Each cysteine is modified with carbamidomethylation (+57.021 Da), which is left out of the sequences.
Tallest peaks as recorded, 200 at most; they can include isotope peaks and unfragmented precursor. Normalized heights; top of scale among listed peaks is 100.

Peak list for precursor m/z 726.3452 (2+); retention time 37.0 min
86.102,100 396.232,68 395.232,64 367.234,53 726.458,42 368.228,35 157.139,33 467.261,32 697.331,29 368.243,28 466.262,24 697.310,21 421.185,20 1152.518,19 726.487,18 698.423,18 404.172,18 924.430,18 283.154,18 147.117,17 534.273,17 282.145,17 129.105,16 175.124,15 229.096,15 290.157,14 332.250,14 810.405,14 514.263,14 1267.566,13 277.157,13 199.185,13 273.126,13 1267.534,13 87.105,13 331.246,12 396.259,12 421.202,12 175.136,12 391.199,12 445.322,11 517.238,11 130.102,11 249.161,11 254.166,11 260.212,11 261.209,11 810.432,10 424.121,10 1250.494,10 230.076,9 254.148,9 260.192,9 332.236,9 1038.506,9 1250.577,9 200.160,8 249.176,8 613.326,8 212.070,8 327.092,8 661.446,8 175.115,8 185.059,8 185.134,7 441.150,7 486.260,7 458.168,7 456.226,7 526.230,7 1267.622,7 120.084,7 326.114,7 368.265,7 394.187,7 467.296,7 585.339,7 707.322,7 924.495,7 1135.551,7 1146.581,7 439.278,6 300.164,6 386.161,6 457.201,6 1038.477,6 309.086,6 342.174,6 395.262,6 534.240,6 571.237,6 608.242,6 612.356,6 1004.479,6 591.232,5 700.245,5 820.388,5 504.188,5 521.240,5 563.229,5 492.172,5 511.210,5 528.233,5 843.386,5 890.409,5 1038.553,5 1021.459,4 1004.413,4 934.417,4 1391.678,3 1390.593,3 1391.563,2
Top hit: AIDNNNIYLMDR
Certainty: 99%
PTMs: none | Elemental formula: C61H98N18O21S | Precursor error: -8.0 ppm | Share of listed intensity explained: 23% | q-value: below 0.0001 | Precursor neutral mass: 1450.676 Da
Interpreted peaks:
a2	157.139
y1	175.115
b2	185.134
y2-NH3	273.126
b3-H2O	282.145
y2	290.157
b3	300.164
int. NNI	342.174
int. NIY	391.199
y3-NH3	404.172
y3	421.185
int. IDNN	457.201
int. DNNN	458.168
b5-NH3	511.210
y4-NH3	517.238
b5	528.233
y4	534.273
y5	697.331
y6	810.405
y7	924.430
y8-NH3	1021.459
y8	1038.506
y9-NH3	1135.551
y9	1152.518
y10-NH3	1250.577
y10	1267.566

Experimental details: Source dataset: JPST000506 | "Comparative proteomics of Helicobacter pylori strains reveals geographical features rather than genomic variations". Experimental condition: organism: Helicobacter pylori. Digestion of the proteins employed trypsin.